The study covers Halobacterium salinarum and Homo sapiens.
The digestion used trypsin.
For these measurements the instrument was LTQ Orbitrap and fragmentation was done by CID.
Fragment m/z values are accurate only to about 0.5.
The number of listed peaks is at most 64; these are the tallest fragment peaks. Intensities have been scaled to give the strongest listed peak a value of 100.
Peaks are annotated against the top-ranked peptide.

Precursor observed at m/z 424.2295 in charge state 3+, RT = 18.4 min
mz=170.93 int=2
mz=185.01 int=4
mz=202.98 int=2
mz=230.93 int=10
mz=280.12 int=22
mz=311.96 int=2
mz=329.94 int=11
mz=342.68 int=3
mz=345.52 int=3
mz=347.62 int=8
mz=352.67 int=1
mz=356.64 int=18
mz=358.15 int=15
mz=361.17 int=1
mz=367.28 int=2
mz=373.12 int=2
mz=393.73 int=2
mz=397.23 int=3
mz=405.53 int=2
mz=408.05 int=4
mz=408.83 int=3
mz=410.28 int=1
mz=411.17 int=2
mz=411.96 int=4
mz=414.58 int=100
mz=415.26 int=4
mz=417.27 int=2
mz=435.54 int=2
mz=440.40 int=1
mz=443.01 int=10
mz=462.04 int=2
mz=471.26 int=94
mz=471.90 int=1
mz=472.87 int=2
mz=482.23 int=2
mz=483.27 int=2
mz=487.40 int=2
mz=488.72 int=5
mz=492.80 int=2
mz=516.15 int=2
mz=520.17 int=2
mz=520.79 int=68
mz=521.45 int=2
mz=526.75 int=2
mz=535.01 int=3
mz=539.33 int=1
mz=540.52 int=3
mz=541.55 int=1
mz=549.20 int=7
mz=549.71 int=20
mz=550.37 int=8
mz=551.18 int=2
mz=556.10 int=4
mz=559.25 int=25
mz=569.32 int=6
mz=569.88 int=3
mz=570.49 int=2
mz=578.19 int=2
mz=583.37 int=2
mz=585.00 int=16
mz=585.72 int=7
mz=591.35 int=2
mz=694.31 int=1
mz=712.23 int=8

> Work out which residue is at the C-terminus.
R, that is, arginine.

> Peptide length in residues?
Number of residues: 11.

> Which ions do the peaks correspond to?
{"414.58": "y7++", "471.26": "y8++", "520.79": "y9++", "559.25": "y5", "280.12": "y5++", "356.64": "b6++", "358.15": "y6++", "329.94": "b3", "230.93": "b2", "443.01": "b4", "712.23": "b6", "556.10": "b5"}

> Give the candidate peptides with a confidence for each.
- DDVLLRPAESR 99%

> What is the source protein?
Inosine-5'-monophosphate dehydrogenase (guaB, Q9HQU4, Halobacterium salinarum), residues 24 to 34.